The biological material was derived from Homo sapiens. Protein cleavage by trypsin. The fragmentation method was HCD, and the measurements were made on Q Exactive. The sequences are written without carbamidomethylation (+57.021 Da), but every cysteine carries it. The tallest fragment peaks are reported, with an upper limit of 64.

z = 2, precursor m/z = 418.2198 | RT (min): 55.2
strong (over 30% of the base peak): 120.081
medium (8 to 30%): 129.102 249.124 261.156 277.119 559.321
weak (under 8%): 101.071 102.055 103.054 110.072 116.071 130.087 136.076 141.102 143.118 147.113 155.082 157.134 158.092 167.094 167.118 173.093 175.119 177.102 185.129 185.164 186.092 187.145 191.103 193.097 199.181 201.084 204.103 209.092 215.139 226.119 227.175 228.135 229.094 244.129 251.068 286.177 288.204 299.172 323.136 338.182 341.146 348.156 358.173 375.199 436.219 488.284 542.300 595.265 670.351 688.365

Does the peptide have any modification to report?
None to report.

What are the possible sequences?
FEALNNK 0.99

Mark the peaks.
102.06 = E immonium; 120.08 = F immonium; 129.10 = y_1-H2O; 130.09 = y_1-NH3; 147.11 = y_1; 157.13 = int AL-CO; 185.13 = int AL; 228.14 = int LN; 229.09 = int NN; 244.13 = y_2-NH3; 249.12 = a_2; 261.16 = y_2; 277.12 = b_2; 299.17 = int ALN; 348.16 = b_3; 358.17 = y_3-NH3; 375.20 = y_3; 488.28 = y_4; 559.32 = y_5; 670.35 = y_6-H2O; 688.37 = y_6

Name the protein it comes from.
Caspase-14 (CASP14, P31944), residues 109 to 115.

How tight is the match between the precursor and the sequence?
We calculate m/z 418.2191, so the error is +1.8 ppm.

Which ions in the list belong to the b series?
b2 and b3.

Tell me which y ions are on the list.
y1, y2, y3, y4, y5 and y6.